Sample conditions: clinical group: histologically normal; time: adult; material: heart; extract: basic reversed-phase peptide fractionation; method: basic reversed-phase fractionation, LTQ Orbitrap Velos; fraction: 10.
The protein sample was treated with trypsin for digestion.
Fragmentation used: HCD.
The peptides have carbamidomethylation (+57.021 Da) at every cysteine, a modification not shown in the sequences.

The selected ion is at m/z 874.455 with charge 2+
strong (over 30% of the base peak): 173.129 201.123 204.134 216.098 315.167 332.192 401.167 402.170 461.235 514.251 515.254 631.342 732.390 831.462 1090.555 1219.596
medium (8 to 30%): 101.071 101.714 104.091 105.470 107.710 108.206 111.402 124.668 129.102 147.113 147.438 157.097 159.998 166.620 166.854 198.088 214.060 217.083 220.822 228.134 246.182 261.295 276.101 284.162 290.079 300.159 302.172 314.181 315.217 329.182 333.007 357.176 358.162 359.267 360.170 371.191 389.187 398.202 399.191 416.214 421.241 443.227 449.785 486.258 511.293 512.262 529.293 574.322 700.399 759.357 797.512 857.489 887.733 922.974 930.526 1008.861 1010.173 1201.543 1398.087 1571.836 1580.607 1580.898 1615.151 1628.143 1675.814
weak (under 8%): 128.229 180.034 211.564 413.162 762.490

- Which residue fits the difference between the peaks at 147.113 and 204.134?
  The gap comes to 57.021. The residue that fits is glycine (G), residue mass 57.021.

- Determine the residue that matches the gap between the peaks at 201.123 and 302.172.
  Gap of 101.049 observed, consistent with residue mass 101.048 for threonine (T).

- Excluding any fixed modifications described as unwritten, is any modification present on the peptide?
  Yes (deamidation on Q13).

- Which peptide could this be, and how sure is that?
  TVTNLECVVTGLQ[Deamidated]QGK 0.99

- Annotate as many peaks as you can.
  147.11 -> y1; 204.13 -> y2; 332.19 -> y3; 461.24 -> y4; 574.32 -> y5; 631.34 -> y6; 732.39 -> y7; 831.46 -> y8; 930.53 -> y9; 1090.56 -> y10; 1219.60 -> y11; 201.12 -> b2; 302.17 -> b3; 416.21 -> b4; 529.29 -> b5; 129.10 -> y1-H2O; 314.18 -> y3-H2O; 315.17 -> y3-NH3; 443.23 -> y4-H2O; 284.16 -> b3-H2O; 398.20 -> b4-H2O; 399.19 -> b4-NH3; 511.29 -> b5-H2O; 173.13 -> a2; 198.09 -> internal TN-H2O; 216.10 -> internal TN; 228.13 -> internal NL; 290.08 -> internal EC; 329.18 -> internal TNL; 357.18 -> internal NLE; 371.19 -> internal LQ[Deamidated]Q; 101.07 -> immonium Q

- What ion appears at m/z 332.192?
  The ion at m/z 332.192 is y3, corresponding to the last 3 residues (QGK), charge 1+.

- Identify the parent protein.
  Titin (TTN, Q8WZ42), residues 18388 to 18403.

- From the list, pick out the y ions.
  y1, y2, y3, y4, y5, y6, y7, y8, y9, y10 and y11.

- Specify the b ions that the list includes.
  b2, b3, b4 and b5.